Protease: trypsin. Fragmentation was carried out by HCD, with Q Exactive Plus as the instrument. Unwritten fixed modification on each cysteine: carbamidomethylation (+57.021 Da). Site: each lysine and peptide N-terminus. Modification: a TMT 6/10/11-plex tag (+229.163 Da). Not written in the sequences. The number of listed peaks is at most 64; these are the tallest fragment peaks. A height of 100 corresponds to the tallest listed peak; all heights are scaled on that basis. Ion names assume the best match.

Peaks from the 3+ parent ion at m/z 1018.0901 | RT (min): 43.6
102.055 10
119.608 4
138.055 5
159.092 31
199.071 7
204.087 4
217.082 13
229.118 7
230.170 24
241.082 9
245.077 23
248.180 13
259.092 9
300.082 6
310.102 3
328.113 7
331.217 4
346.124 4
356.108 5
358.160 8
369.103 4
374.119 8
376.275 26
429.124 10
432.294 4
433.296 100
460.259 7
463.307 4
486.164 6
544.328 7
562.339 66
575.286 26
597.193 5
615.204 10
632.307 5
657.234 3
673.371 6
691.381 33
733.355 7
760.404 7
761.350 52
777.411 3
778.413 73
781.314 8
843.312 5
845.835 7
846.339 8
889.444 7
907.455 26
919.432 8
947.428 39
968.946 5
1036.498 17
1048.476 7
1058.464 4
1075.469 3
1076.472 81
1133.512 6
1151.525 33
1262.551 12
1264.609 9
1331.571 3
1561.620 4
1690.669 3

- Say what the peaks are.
  376.275 → y1
433.296 → y2
562.339 → y3
691.381 → y4
778.413 → y5
907.455 → y6
1036.498 → y7
1151.525 → y8
1264.609 → y9
331.217 → b1
460.259 → b2
575.286 → b3
632.307 → b4
761.350 → b5
947.428 → b6
1076.472 → b7
1262.551 → b8
544.328 → y3-H2O
673.371 → y4-H2O
760.404 → y5-H2O
889.444 → y6-H2O
1133.512 → y8-H2O
1058.464 → b7-H2O
1331.571 → b9-H3PO4
1561.620 → b11-H3PO4
1690.669 → b12-H3PO4
733.355 → a5
919.432 → a6
1048.476 → a7
199.071 → int ES-H2O
217.082 → int ES
229.118 → int LD
241.082 → int EE-H2O
245.077 → int ED
259.092 → int EE
328.113 → int EES-H2O
346.124 → int EES
356.108 → int DEE-H2O
358.160 → int DEL
374.119 → int DEE
102.055 → E immonium
159.092 → W immonium
230.170 → whole tag

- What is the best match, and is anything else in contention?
  1. TEDGEWEWS(+79.97)DDELDEESEEGK - 0.99

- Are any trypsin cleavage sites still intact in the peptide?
  Missed sites: 0.

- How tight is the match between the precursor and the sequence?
  From the calculated m/z, 1018.0885, an error of +1.6 ppm follows.

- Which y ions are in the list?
  y1, y2, y3, y4, y5, y6, y7, y8 and y9.